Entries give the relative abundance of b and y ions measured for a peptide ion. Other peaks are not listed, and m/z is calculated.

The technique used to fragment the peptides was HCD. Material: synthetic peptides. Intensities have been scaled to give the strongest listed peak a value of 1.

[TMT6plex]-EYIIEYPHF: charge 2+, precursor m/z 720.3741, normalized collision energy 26
303.145 : 0.160 <y2>
359.213 : 0.040 <b1>
400.198 : 0.560 <y3>
522.276 : 0.040 <b2>
563.261 : 0.100 <y4>
635.360 : 0.130 <b3>
637.835 : 0.540 <b8++>
748.444 : 0.170 <b4>
805.388 : 0.020 <y6>
877.487 : 0.840 <b5>
918.472 : 0.010 <y7>
1040.550 : 1.000 <b6>
1081.535 : 0.020 <y8>
1137.603 : 0.030 <b7>

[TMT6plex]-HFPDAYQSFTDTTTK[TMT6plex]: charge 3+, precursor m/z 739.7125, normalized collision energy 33
257.652 : 0.020 <b2++>
363.692 : 0.540 <b4++>
367.229 : 0.370 <b1>
376.276 : 0.450 <y1>
399.211 : 1.000 <b5++>
477.323 : 0.870 <y2>
480.742 : 0.390 <b6++>
514.298 : 0.740 <b2>
544.772 : 0.590 <b7++>
578.371 : 0.750 <y3>
588.288 : 0.380 <b8++>
679.419 : 0.700 <y4>
712.346 : 0.050 <b10++>
726.377 : 0.390 <b4>
769.859 : 0.070 <b11++>
794.446 : 0.740 <y5>
797.414 : 0.760 <b5>
820.383 : 0.030 <b12++>
895.493 : 0.760 <y6>
960.478 : 0.670 <b6>
1042.562 : 0.210 <y7>
1088.536 : 0.230 <b7>
1129.594 : 0.340 <y8>
1175.568 : 0.080 <b8>
1257.652 : 0.030 <y9>
1322.637 : 0.050 <b9>

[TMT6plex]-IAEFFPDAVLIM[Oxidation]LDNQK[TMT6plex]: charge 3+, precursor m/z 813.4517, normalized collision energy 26
376.276 : 0.620 <y1>
423.748 : 0.056 <y5++>
497.265 : 0.225 <y6++>
504.334 : 0.296 <y2>
553.807 : 0.211 <y7++>
618.377 : 0.437 <y3>
659.884 : 0.042 <y9++>
690.402 : 0.099 <b4>
733.404 : 1.000 <y4>
801.442 : 0.070 <y12++>
837.471 : 0.718 <b5>
846.488 : 0.648 <y5>
993.524 : 0.831 <y6>
1049.551 : 0.127 <b7>
1106.608 : 0.423 <y7>
1120.588 : 0.493 <b8>
1219.656 : 0.930 <b9>
1332.740 : 0.493 <b10>
1445.824 : 0.197 <b11>

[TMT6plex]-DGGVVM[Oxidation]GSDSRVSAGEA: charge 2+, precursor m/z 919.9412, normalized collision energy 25
276.119 : 0.020 <y3>
345.197 : 0.440 <b1>
459.240 : 0.020 <b3>
558.308 : 0.130 <b4>
653.817 : 0.070 <b11++>
657.377 : 0.140 <b5>
689.358 : 0.030 <y7>
703.351 : 0.080 <b12++>
746.867 : 0.050 <b13++>
776.390 : 1.000 <y8>
782.385 : 0.110 <b14++>
804.412 : 0.070 <b6>
810.896 : 0.050 <b15++>
861.434 : 0.050 <b7>
875.417 : 0.420 <b16++>
891.417 : 0.030 <y9>
1035.470 : 0.070 <y11>
1063.493 : 0.500 <b9>
1182.505 : 0.060 <y12>
1281.574 : 0.030 <y13>
1494.685 : 0.140 <y16>